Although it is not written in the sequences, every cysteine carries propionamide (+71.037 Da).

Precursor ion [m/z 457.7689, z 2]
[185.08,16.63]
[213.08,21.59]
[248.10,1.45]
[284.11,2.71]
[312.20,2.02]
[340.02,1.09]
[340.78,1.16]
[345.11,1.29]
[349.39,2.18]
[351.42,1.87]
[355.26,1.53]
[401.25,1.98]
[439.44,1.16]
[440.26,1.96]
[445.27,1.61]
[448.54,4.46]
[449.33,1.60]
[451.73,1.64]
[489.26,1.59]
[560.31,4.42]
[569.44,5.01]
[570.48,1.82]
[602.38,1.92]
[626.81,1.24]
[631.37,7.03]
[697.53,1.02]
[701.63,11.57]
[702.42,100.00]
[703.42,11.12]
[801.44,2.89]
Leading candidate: IVAADLAGGK, probability 99%
Modifications: none; Precursor error: -0.0 ppm; Precursor neutral mass: 913.523 Da
Ions assigned:
702.42	y8
213.08	b2
185.08	a2
703.42	y8 iso1
631.37	y7
560.31	y6
801.44	y9
284.11	b3

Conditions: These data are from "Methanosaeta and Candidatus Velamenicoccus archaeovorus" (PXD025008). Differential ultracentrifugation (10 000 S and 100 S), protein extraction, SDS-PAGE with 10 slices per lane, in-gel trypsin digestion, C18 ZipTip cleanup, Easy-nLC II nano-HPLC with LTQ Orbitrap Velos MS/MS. Experimental condition: run type: fraction series; organism: Methanosaeta and Candidatus Velamenicoccus archaeovorus (enrichment culture); material: cells; medium: methanogenic medium with limonene as carbon source; extract: 10 000 S pellet (10kS cells); fraction: gel slice 10. Digestion: trypsin. Peptides were fragmented with CID and the spectra were recorded on LTQ Orbitrap Velos. Expect fragment mass errors of up to 0.5 m/z.